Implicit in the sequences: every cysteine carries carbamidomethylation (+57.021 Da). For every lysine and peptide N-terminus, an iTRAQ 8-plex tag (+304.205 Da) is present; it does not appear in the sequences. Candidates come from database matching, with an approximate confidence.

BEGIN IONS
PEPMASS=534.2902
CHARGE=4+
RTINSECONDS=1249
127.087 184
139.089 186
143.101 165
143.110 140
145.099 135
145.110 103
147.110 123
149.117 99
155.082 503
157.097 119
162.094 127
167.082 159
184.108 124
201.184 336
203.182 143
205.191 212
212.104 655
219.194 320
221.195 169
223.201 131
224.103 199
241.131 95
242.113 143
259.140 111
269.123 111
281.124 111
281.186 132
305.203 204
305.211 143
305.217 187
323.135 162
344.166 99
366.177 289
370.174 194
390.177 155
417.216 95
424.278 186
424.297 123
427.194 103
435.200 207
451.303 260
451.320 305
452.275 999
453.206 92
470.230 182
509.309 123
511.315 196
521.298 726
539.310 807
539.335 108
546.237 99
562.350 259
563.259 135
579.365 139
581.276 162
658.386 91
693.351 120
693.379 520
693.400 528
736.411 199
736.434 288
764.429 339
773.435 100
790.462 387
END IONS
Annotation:
int(SPG): 242.113
int(GGPG): 269.123
cleaved tag: 305.211
a1: 424.278
y1: 451.320
b1: 452.275
int(PGGPGS): 453.206
a2: 511.315
b2-H2O: 521.298
b2: 539.310
y2-NH3: 562.350
y2: 579.365
b4: 693.379
y3: 693.400
b5: 764.429
y4-NH3: 773.435
y4: 790.462
Top candidate: FSPGAPGGPGSQPNQK
Reliability: 90%
PTMs: only the fixed ones | Molecular formula: C80[13C]14H148N26[15N]2O28 | Theoretical neutral mass: 2133.1428 Da | Precursor mass error: -5.2 ppm | Matched intensity: 42% | Bond coverage: 8 of 15 | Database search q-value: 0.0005 | Taxon: Felis catus | Measured neutral mass: 2133.132 Da

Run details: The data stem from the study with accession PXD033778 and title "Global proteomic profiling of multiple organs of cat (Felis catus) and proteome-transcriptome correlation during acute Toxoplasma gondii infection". Sample from Felis catus. The sample: time: 7 days post-infection. The digesting enzyme was trypsin. Measurements were performed with TripleTOF 5600 as the instrument.